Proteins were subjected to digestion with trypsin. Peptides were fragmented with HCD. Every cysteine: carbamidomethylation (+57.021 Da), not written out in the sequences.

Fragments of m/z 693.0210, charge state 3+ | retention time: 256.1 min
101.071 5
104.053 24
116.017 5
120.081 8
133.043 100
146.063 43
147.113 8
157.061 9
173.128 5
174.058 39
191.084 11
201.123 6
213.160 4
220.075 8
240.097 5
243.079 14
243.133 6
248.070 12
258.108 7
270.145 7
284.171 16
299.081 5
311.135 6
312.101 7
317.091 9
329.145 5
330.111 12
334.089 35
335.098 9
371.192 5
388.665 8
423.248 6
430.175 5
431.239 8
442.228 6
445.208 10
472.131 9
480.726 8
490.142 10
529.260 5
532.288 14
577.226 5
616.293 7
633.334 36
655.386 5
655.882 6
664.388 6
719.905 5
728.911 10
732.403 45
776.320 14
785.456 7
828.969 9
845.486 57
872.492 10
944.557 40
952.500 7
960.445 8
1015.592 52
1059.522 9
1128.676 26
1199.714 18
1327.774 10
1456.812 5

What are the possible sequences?
[+42.0106]-MCSSLEQALAVLVTTFHK (almost certain)

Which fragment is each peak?
101.071  immonium Q
104.053  immonium M
120.081  immonium F
133.043  immonium C(cam)
146.063  a1
147.113  y1
173.128  SL-CO internal
174.058  b1
201.123  SL internal
213.160  VL internal
220.075  CS-CO internal
240.097  EQ-H2O internal
243.133  LE internal
248.070  CS internal
258.108  EQ internal
284.171  y2
311.135  EQA-H2O internal
329.145  EQA internal
334.089  b2
371.192  LEQ internal
423.248  y7 2+
431.239  y3
442.228  LEQA internal
490.142  b4-H2O
532.288  y4
633.334  y5
655.386  y12-H2O 2+
655.882  y12-NH3 2+
664.388  y12 2+
719.905  y13-H2O 2+
728.911  y13 2+
732.403  y6
785.456  y14 2+
828.969  y15 2+
845.486  y7
872.492  y16 2+
944.557  y8
952.500  y17 2+
1015.592  y9
1128.676  y10
1199.714  y11
1327.774  y12
1456.812  y13

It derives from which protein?
Protein S100-A2 (S100A2, P29034), residues 2 to 19.